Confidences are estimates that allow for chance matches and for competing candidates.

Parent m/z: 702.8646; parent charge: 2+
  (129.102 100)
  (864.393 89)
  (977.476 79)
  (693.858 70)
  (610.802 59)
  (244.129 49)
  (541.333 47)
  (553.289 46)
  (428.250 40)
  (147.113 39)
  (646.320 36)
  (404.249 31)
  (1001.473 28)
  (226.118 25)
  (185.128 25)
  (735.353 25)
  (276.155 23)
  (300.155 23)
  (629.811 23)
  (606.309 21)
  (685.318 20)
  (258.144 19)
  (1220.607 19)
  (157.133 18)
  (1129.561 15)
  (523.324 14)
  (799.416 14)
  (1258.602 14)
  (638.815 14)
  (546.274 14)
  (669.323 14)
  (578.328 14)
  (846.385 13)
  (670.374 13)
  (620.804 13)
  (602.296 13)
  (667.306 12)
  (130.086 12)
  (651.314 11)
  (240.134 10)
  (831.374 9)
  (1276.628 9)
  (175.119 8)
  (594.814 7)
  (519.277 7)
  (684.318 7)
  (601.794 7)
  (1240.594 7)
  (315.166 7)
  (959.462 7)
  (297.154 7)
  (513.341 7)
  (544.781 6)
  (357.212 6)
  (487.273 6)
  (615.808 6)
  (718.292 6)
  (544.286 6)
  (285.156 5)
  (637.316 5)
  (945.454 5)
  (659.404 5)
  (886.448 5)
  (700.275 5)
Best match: LADKIEESDKEK
Match confidence: 0.99
Mods: none
Formula: C59H101N15O24
Intensity explained: 82%
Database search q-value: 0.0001
Species: Marchantia polymorpha
Observed mass: 1403.715 Da
What each peak is: 129.10 y1-H2O | 864.39 y7 | 977.48 y8 | 693.86 precursor-H2O^2 | 610.80 y10^2 | 244.13 int DK | 541.33 b5 | 553.29 y9^2 | 428.25 b4 | 147.11 y1 | 646.32 y11^2 | 404.25 y3 | 1001.47 b9 | 185.13 b2 | 735.35 y6 | 276.16 y2 | 300.16 b3 | 629.81 b11^2 | 606.31 y5 | 258.14 y2-H2O | 1220.61 y10 | 157.13 a2 | 1129.56 b10 | 523.32 b5-H2O | 799.42 b7 | 1258.60 b11 | 846.39 y7-H2O | 670.37 b6 | 620.80 b11-H2O^2 | 130.09 y1-NH3 | 519.28 y4 | 601.79 y10-H2O^2 | 1240.59 b11-H2O | 315.17 int ADK | 959.46 y8-H2O | 513.34 a5 | 544.78 y9-NH3^2 | 357.21 int DKI | 544.29 y9-H2O^2 | 637.32 y11-H2O^2 | 886.45 b8

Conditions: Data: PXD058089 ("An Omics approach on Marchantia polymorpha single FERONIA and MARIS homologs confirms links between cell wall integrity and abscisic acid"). The biological material was derived from Marchantia polymorpha. Sample conditions: run type: fraction series; material: thallus with rhizoids; pooled conditions: Tak-1, Tak-2, Mpfer-1, Mpmri-1; extract: strong cation exchange fractionation; fraction: SCX fraction 7. Peptides were generated by digestion with trypsin. Which instrument and fragmentation? Q Exactive Plus and HCD.